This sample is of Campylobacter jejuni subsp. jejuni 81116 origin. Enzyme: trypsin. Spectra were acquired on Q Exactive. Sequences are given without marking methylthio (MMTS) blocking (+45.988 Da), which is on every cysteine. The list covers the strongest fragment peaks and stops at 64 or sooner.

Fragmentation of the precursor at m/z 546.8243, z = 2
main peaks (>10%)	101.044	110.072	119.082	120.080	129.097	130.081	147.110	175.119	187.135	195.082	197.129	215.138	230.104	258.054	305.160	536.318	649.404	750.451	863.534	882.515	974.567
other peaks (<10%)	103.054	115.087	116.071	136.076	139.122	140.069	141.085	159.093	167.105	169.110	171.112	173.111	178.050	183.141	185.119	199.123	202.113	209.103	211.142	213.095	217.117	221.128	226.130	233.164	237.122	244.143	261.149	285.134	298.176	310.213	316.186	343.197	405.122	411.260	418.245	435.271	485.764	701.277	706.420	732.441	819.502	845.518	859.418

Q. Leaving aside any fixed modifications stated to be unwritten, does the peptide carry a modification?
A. No modifications to list.

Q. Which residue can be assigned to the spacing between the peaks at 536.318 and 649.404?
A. Between the peaks lies a gap of 113.086, matching leucine or isoleucine (L/I), for which the residue mass is 113.084.

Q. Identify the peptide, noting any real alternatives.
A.
* TQITLTIFR - secure, 99%

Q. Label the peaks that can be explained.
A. 175.119 is y1, 435.271 is y3, 536.318 is y4, 649.404 is y5, 750.451 is y6, 863.534 is y7, 343.197 is b3, 305.160 is y2-NH3, 418.245 is y3-NH3, 732.441 is y6-H2O, 845.518 is y7-H2O, 974.567 is y8-NH3, 298.176 is int(TLT-H2O), 316.186 is int(TLT), 120.080 is immonium F

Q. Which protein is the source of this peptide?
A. S41 family peptidase (GZ535_000219, A0A6C8BMK1), residues 170 to 178; number of other genes with the same peptide: 29.

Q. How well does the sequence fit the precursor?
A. Calculation gives m/z 546.8242, hence an error of +0.1 ppm.